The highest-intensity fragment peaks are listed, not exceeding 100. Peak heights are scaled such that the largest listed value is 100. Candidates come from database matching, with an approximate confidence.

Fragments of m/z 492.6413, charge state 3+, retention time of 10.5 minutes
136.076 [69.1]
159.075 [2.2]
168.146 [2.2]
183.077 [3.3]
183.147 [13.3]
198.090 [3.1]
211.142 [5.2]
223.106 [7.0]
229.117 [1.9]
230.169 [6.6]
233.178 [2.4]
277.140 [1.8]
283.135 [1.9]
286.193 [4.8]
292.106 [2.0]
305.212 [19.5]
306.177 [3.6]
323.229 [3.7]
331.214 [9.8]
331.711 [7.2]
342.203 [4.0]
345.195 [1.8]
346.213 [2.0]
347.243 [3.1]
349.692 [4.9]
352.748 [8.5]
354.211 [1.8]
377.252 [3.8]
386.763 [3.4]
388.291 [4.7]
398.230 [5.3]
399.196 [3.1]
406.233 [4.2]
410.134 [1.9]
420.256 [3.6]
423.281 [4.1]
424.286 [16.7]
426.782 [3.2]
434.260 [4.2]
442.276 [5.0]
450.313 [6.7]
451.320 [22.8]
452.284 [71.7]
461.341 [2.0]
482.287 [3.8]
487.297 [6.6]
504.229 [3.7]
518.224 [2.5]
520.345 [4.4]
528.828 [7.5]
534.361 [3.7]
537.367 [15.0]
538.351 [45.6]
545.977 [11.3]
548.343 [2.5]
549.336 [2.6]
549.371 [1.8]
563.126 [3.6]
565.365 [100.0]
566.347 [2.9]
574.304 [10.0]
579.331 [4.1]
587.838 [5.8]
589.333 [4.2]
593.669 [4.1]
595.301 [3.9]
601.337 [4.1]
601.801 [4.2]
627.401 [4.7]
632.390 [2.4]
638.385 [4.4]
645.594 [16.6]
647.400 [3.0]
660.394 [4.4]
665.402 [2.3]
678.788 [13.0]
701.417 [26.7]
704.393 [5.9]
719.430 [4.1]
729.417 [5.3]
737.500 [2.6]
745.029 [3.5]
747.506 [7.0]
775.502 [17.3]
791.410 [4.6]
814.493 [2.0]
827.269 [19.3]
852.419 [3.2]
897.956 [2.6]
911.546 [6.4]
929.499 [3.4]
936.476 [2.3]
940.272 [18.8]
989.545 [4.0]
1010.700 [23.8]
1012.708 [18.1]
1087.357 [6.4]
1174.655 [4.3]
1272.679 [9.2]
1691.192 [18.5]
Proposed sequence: (+304.21)-FIPLYSK(+304.21) (99%)
Error: -1.6 ppm
Share of listed intensity explained: 50%
Cleavages seen: 6 of 6
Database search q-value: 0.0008
Source protein: Ubiquitin carboxyl-terminal hydrolase 10 (USP10, Q14694)
Residues: 445-451
Species: Homo sapiens
Residues the ladder does not order: none
Explained peaks:
- 136.076: imm. Y
- 183.147: internal-IP-CO
- 211.142: internal-IP
- 305.212: whole tag
- 342.203: y3-H2O++
- 424.286: a1+
- 451.320: y1+
- 452.284: b1+
- 520.345: y2-H2O+
- 537.367: a2+
- 538.351: y2+
- 565.365: b2+
- 701.417: y3+
- 747.506: a4+
- 775.502: b4+
- 814.493: y4+
- 911.546: y5+

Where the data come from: The sample was taken from Homo sapiens. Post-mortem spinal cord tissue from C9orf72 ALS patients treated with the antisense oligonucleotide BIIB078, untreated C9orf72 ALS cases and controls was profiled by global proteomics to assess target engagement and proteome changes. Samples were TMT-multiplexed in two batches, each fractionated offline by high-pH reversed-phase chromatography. Proteolysis: trypsin. These are HCD spectra acquired on Orbitrap Astral.